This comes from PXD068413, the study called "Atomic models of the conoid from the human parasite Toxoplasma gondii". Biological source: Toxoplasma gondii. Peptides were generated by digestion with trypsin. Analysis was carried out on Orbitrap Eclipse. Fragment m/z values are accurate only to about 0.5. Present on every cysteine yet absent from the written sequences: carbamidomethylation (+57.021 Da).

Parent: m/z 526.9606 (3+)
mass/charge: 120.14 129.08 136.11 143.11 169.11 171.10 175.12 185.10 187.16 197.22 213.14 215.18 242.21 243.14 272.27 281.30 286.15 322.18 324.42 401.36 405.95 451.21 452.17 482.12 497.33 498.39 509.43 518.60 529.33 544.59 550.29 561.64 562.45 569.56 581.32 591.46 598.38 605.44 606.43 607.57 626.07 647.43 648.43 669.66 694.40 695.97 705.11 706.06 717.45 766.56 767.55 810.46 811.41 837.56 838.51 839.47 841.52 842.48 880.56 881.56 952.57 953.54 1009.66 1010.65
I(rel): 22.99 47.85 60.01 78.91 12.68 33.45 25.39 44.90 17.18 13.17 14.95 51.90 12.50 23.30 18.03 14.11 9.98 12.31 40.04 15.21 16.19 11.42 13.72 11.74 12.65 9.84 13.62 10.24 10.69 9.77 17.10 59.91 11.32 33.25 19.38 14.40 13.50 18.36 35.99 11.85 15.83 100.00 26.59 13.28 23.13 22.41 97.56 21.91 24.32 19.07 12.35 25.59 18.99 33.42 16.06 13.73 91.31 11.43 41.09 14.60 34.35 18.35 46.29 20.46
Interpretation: AVASLKEYGVCIIR
Certainty: very high
Close rivals: none found
Modifications: only the fixed ones; Formula: C70H119N19O20S; Protein: Phytanoyl-CoA dioxygenase (PhyH) superfamily protein (TGME49_313970, S8EXT4); Organism: Toxoplasma gondii; Measured neutral mass: 1577.860 Da; Order not fixed by the main ion series: A1-V2, G9-V10
Labelled peaks: 705.11 y12++, 143.11 a2, 136.11 imm. Y, 561.64 y4, 1009.66 y8, 880.56 y7, 171.10 b2, 569.56 y9++, 175.12 y1, 717.45 y6, 1010.65 y8 M+1, 626.07 y10++, 401.36 y3, 881.56 y7 M+1, 281.30 y4++, 669.66 y11++, 242.21 b3, 562.45 y4 M+1